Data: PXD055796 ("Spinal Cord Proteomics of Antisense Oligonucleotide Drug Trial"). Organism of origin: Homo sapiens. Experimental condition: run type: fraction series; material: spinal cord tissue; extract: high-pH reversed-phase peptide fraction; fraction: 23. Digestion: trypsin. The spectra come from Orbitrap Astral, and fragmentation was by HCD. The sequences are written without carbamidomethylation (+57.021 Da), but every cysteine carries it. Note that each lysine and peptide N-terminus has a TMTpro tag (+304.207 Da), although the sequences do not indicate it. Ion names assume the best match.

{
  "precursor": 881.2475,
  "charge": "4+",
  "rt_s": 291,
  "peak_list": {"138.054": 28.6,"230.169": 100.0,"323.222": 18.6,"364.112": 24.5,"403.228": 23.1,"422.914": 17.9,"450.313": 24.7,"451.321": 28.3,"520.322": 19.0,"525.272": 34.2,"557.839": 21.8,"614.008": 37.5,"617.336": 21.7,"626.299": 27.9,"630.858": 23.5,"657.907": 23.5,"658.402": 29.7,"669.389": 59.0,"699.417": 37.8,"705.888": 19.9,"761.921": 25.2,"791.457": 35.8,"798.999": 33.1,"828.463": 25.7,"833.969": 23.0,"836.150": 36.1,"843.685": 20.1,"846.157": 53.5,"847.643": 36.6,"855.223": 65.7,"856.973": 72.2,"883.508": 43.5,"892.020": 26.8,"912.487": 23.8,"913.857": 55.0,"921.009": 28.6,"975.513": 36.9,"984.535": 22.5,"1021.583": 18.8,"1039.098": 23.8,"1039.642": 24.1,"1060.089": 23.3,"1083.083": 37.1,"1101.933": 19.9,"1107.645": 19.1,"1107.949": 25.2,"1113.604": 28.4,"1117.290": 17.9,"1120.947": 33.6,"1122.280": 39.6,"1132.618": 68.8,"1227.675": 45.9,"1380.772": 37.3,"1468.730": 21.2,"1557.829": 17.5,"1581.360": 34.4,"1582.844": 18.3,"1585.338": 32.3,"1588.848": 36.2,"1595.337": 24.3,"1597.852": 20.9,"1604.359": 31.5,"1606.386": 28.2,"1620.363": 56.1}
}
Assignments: 451.321 is y1+; 520.322 is b4++; 657.907 is y6++; 669.389 is y3+; 699.417 is b8++; 828.463 is y9++; 856.973 is y10++; 912.487 is y11-NH3++; 913.857 is b18+++; 921.009 is y11++; 1039.642 is b4+; 1113.604 is y15++
Sequence: NTSKGTVTGQVQGPEDKVNSMK 90%
Modified residues: only the fixed ones
Elemental formula: C126[13C]28H261N33[15N]8O48S
Monoisotopic mass: 3520.9666 Da
Mass error: -1.6 ppm
Explained intensity: 21%
Cleavages seen: 10 of 21
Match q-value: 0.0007
Protein match: Acylphosphatase-2 (ACYP2, P14621)
Position in protein: 42-63
Species: Homo sapiens
Observed mass: 3520.961 Da
Residues the ladder does not order: N1-K4, G5-V7, G9-V11, P14-D16, K17-V18, S20-M21